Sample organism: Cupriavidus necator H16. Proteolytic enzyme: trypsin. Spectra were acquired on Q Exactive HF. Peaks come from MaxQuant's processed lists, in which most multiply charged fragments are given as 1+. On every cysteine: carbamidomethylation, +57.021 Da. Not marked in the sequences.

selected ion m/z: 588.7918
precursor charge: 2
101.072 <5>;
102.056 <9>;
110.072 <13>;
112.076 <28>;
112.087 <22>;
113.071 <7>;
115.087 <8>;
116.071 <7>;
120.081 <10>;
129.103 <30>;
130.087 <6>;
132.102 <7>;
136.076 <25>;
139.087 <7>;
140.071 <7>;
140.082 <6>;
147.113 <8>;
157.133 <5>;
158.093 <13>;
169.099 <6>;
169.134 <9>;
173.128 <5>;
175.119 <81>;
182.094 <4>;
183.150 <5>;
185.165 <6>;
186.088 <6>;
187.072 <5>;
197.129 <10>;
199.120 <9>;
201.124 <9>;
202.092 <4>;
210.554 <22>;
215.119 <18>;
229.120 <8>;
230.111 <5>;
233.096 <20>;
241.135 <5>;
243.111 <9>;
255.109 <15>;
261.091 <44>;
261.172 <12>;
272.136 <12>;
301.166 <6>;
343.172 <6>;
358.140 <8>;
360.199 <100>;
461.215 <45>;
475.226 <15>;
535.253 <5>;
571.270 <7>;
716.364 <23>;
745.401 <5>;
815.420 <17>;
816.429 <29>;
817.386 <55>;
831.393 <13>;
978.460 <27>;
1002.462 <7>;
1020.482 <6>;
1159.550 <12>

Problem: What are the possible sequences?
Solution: (ac)-RFDQLDANR
Match confidence: 90%
Other candidates: none in contention

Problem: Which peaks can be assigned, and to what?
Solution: 101.072 imm(Q) | 112.087 imm(R-NH3) | 120.081 imm(F) | 158.093 y1-NH3+ | 175.119 y1+ | 186.088 internal-AN | 187.072 internal-DA | 199.120 b1+ | 201.124 internal-LD-CO | 229.120 internal-LD | 272.136 y2-NH3+ | 343.172 y3-NH3+ | 360.199 y3+ | 461.215 b3+ | 475.226 y4+ | 571.270 b4-H2O+ | 716.364 y6+ | 817.386 b6+ | 831.393 y7+ | 978.460 y8+ | 1002.462 b8+

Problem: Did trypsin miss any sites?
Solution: Total missed: 1 (after R1).